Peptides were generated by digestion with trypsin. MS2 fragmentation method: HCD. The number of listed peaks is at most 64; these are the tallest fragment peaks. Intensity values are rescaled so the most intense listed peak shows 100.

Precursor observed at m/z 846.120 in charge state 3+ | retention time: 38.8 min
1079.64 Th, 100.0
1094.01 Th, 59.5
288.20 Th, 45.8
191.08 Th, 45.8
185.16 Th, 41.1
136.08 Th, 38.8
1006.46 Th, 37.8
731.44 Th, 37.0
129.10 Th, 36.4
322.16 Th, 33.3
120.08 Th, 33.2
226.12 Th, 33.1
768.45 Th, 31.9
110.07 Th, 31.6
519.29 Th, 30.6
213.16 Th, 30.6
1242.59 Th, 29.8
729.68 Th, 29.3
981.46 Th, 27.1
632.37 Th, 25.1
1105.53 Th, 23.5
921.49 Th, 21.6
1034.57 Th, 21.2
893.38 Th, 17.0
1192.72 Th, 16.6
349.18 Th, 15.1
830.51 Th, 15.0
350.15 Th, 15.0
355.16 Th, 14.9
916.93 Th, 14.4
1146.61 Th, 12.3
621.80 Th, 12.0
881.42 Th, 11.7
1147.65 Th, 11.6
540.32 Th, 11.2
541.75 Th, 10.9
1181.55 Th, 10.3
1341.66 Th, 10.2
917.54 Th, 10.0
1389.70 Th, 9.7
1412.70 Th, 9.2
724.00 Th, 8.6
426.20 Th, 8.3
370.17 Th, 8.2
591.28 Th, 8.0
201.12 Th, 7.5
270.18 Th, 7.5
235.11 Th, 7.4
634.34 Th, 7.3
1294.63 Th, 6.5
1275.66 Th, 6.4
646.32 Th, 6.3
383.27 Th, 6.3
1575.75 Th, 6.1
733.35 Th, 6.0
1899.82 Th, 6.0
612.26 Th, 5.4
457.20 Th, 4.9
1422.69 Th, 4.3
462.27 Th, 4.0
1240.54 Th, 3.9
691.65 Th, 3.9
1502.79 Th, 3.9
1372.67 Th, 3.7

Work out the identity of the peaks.
m/z 349.18: y_3+
m/z 462.27: y_4+
m/z 519.29: y_5+
m/z 632.37: y_6+
m/z 731.44: y_7+
m/z 830.51: y_8+
m/z 917.54: y_9+
m/z 1146.61: y_11+
m/z 1275.66: y_12+
m/z 1389.70: y_13+
m/z 1502.79: y_14+
m/z 634.34: b_6+
m/z 921.49: b_9+
m/z 1034.57: b_10+
m/z 1147.65: b_11+
m/z 1372.67: y_13-NH3+
m/z 270.18: internal VLG
m/z 350.15: internal MFA
m/z 383.27: internal VLGI
m/z 120.08: F immonium

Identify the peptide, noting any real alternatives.
KMFAGVSSIILNEDNSVVLGISSR
Confidence: 99%

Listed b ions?
b6, b9, b10 and b11.

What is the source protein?
Cytoplasmic dynein 1 heavy chain 1 (DYNC1H1, Q14204), residues 1656 to 1679.

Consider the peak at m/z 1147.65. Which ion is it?
It is b_11+ at m/z 1147.65: the first 11 residues (KMFAGVSSIIL), charge 1+.

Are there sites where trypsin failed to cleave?
1, on the C-terminal side of K1.